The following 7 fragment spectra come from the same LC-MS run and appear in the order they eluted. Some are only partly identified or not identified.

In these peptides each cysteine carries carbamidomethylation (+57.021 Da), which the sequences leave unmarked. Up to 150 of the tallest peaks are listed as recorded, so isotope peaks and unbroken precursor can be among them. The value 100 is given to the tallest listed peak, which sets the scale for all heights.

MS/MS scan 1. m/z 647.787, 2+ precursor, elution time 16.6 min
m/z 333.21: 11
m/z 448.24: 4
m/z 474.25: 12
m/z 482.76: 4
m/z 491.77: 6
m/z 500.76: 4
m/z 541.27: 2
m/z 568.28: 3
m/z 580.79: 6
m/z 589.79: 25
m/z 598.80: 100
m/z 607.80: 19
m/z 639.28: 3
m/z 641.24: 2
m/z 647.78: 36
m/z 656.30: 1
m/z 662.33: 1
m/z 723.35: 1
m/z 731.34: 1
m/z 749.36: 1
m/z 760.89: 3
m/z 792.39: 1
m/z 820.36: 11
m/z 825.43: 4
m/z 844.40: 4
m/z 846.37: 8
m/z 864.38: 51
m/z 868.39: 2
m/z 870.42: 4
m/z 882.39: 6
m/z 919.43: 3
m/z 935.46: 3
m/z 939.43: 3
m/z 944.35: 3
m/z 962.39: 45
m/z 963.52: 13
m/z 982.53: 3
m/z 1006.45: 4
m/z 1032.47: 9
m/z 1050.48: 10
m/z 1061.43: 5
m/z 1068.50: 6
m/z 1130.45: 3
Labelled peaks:
y3 +VSK: 333.21
y4 +D: 448.24
y7 +STS: 723.35
y8 +F: 870.42
b9: 1061.43
y9-98: 939.43
b4-98: 474.25
b5-18: 641.24
b6-98: 662.33
b7-98: 749.36
b8-98: 864.38
b8-18: 944.35
b10-98: 1050.48
b10-18: 1130.45
prec-98(2+): 598.80
prec-17(2+): 639.28
Best hit: RTS(ph)FSTSDVSK - 0.75; or RT(ph)SFSTSDVSK - 0.20
Same sequence; the site is what is uncertain.

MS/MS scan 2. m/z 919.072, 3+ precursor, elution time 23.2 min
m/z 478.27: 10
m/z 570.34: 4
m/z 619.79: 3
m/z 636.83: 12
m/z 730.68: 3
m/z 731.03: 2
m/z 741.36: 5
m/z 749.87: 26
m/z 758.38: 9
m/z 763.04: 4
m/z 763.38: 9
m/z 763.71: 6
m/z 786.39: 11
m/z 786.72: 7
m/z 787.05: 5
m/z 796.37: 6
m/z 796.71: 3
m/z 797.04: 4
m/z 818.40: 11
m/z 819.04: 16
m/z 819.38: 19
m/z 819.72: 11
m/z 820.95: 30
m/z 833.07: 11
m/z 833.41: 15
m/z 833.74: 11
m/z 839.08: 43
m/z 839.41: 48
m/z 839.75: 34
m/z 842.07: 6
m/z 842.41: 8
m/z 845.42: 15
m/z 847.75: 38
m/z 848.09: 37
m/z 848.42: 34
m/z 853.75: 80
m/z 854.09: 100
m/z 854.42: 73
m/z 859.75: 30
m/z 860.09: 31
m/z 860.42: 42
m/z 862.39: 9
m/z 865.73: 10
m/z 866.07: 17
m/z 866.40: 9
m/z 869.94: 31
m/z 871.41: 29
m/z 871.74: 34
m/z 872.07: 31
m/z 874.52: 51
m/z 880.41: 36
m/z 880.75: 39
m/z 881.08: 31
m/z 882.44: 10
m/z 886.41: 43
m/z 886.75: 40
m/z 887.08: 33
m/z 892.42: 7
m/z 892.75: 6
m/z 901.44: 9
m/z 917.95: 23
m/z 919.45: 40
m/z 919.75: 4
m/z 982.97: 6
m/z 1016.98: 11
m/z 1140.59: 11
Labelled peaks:
y5: 570.34
y9(2+): 478.27
y12(2+) +GME: 636.83
y14(2+) +PE: 749.87
y15(2+) +H: 818.40
y17(2+) +GA: 882.44
y14-17(2+): 741.36
y16-17(2+): 845.42
y20-98(2+): 1016.98
prec-98(3+): 886.41
prec-98(3+) isotope: 886.75
prec-98(3+) 2nd isotope: 887.08
Best hit: TTS(ph)VRS(ph)EAGAHPEGMEGATRPGLQR - 0.30; or T(ph)TSVRS(ph)EAGAHPEGMEGATRPGLQR - 0.25; or TT(ph)SVRS(ph)EAGAHPEGMEGATRPGLQR - 0.20; or T(ph)TS(ph)VRSEAGAHPEGMEGATRPGLQR - 0.05
Same sequence; the site is what is uncertain.

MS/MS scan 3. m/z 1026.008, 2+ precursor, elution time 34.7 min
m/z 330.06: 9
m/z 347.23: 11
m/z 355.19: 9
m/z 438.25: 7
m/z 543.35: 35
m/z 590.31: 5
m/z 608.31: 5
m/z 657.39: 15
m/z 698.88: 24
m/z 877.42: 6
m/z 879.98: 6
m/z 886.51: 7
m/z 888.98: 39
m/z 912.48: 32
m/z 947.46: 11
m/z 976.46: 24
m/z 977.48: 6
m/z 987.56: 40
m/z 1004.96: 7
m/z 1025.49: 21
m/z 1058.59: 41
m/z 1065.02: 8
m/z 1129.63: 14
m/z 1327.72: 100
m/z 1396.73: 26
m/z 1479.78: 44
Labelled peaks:
y3 +LSK: 347.23
y5 +PV: 543.35
y6 +N: 657.39
y8 +TQ: 886.51
y9 +T: 987.56
y10 +A: 1058.59
y11 +A: 1129.63
y13 +PT: 1327.72
b4: 355.19
y14-98: 1396.73
y14-98(2+): 698.88
Best hit: ASPVTTS(ph)PTAATTQNPVLSK - 0.98
Chemical formula: C84H144N23O34P
Share of listed intensity explained: 58%
Order taken from the database: A1-V4, T5-S7, P8-T9, T13-Q14, P16-V17, L18-K20

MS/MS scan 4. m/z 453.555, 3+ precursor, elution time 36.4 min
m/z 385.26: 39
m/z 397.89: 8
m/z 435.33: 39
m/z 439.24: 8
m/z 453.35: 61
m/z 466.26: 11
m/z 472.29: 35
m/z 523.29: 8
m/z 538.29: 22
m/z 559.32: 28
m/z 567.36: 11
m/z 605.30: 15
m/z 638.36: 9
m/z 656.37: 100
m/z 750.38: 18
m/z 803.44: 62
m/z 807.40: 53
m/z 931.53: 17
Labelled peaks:
y3 +PLR: 385.26
y4 +S: 472.29
y5 +S: 559.32
y6 +P: 656.37
y7 +F: 803.44
y8 +K: 931.53
y8(2+): 466.26
y6-18: 638.36
b5-98: 605.30
Best hit: S(ph)PYKFPSSPLR - 0.99
Chemical formula: C60H92N15O19P
Share of listed intensity explained: 58%
Order taken from the database: S1-Y3, P9-R11

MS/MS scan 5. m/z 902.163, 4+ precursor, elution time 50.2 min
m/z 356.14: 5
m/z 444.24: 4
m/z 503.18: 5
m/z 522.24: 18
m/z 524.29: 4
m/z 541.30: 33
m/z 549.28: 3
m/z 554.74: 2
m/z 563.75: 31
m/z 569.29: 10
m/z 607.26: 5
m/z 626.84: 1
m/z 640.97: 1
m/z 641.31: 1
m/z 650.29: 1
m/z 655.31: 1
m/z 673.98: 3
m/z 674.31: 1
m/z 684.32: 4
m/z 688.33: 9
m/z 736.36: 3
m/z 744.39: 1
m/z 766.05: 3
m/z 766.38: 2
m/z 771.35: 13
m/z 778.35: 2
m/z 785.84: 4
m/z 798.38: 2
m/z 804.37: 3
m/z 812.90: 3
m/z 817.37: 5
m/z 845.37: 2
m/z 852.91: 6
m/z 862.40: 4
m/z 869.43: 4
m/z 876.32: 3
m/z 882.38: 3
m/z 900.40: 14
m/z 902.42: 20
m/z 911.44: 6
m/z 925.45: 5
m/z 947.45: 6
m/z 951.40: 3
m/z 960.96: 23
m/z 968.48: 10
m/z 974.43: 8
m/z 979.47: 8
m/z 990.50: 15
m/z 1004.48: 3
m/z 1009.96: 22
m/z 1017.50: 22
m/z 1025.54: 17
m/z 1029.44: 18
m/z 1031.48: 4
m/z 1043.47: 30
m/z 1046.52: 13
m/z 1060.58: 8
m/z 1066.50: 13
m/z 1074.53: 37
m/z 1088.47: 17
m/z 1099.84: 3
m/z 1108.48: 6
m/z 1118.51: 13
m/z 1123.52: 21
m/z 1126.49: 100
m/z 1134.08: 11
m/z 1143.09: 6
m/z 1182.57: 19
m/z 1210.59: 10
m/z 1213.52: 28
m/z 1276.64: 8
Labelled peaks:
y5: 569.29
y6 +D: 684.32
y7 +S: 771.35
y8 +E: 900.40
y9 +E: 1029.44
y10 +P: 1126.49
y10(2+): 563.75
y11 +S: 1213.52
y11(2+): 607.26
y22(2+): 1210.59
b17(2+): 974.43
b18(2+) +A: 1009.96
b19(2+) +L: 1066.50
b20(2+) +N: 1123.52
b21(3+) +F: 798.38
y8-18: 882.38
y10-18: 1108.48
y10-18(2+): 554.74
y14-17(2+): 785.84
b10-98: 1088.47
b15-98(2+): 812.90
b17-98(2+): 925.45
b18-98(2+): 960.96
b19-98(2+): 1017.50
b20-98(2+): 1074.53
Best hit: LVDVS(ph)PDRGS(ph)PPSRVPQALNFSPEESDSTFSK - 0.90
Chemical formula: C149H235N41O59P2
Share of listed intensity explained: 56%
Order taken from the database: L1-S10, P11-Q17, S28-K32

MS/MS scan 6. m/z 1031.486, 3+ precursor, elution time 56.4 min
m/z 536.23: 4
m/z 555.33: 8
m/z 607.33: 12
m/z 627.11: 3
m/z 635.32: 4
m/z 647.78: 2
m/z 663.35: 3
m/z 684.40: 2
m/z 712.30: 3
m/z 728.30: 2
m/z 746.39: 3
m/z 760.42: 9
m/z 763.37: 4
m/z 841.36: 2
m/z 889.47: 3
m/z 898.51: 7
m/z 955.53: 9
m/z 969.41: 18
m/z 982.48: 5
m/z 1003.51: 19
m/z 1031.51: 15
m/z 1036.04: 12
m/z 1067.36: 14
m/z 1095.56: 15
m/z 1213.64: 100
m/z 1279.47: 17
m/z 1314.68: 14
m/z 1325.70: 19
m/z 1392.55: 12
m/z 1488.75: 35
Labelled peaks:
y7: 760.42
y8 +E: 889.47
y9 +N: 1003.51
y11 +PI: 1213.64
y11(2+): 607.33
y12 +T: 1314.68
y14 +SS: 1488.75
b11: 1279.47
b12 +I: 1392.55
y17-18(2+): 898.51
b7-98: 712.30
b8-98: 841.36
b9-98: 969.41
Best hit: SAT(ph)PVNCEQPDILVSSTPINEGQTVLDK - 0.55; or S(ph)ATPVNCEQPDILVSSTPINEGQTVLDK - 0.35
Same sequence; the site is what is uncertain.

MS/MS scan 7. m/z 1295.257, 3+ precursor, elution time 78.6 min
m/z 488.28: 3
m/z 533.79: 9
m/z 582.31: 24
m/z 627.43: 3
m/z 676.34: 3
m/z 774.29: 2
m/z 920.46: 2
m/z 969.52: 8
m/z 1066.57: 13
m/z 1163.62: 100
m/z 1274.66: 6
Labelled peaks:
y4: 488.28
y8: 969.52
y9 +P: 1066.57
y9(2+): 533.79
y10 +P: 1163.62
y10(2+): 582.31
b7: 774.29
y11-17: 1274.66
int(PPPQQQ): 676.34
Best hit: SVNEDDNPPS(ph)PIGGDMMDSLISQLQPPPQQQPFPK - 0.35; or SVNEDDNPPSPIGGDMMDSLIS(ph)QLQPPPQQQPFPK - 0.15; or SVNEDDNPPSPIGGDMMDS(ph)LISQLQPPPQQQPFPK - 0.10
Same sequence; the site is what is uncertain.

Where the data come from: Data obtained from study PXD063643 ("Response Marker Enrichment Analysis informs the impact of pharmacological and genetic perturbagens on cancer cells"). Organism(s): Homo sapiens. Sample conditions: strain: P31/FUJ; material: acute myeloid leukaemia cell line cells; health: acute myeloid leukaemia; treatment: cytarabine; dose: 2 µM; time: 2 h; extract: phosphopeptide enrichment (TiO2). Proteins were digested with trypsin. These spectra were measured on Q Exactive.